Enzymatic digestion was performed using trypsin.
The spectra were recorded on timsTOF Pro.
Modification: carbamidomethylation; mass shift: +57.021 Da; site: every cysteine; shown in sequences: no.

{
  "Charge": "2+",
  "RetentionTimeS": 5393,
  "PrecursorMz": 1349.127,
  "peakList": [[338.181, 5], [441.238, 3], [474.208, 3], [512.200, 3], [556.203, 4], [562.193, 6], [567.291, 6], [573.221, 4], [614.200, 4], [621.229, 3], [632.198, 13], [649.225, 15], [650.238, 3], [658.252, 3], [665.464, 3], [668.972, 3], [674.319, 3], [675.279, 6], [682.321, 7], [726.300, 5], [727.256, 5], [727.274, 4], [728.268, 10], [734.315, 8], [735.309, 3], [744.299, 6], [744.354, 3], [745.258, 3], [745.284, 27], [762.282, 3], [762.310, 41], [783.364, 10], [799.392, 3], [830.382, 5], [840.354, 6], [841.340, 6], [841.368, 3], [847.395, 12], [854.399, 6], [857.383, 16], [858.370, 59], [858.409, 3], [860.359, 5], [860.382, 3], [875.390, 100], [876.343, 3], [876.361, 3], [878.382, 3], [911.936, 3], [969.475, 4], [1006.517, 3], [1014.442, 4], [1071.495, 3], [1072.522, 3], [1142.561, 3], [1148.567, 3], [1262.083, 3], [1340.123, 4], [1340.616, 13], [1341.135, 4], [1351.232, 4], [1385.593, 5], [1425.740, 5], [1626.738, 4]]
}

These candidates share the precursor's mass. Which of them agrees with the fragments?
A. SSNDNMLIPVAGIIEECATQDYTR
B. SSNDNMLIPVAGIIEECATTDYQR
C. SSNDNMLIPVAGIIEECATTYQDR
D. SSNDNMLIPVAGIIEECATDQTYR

Select D (SSNDNMLIPVAGIIEECATDQTYR). Matched b and y ions: 14 for A, 14 for B, 14 for C and 16 for D.

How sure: confident
Ions assigned:
875.390  b(8)
858.370  b(8)-NH3
762.310  b(7)
745.284  b(7)-NH3
857.383  b(8)-H2O
649.225  b(6)
632.198  b(6)-NH3
1340.616  precursor-NH3^2
847.395  a(8)
783.364  y(6)
734.315  a(7)
682.321  y(5)
744.299  b(7)-H2O
854.399  y(7)
567.291  y(4)
338.181  y(2)
1425.740  b(14)
1385.593  y(11)
1626.738  y(14)
1340.123  precursor-H2O^2
1014.442  y(8)
1142.561  b(11)
1071.495  b(10)
1262.083  y(22)^2
911.936  y(16)^2
621.229  a(6)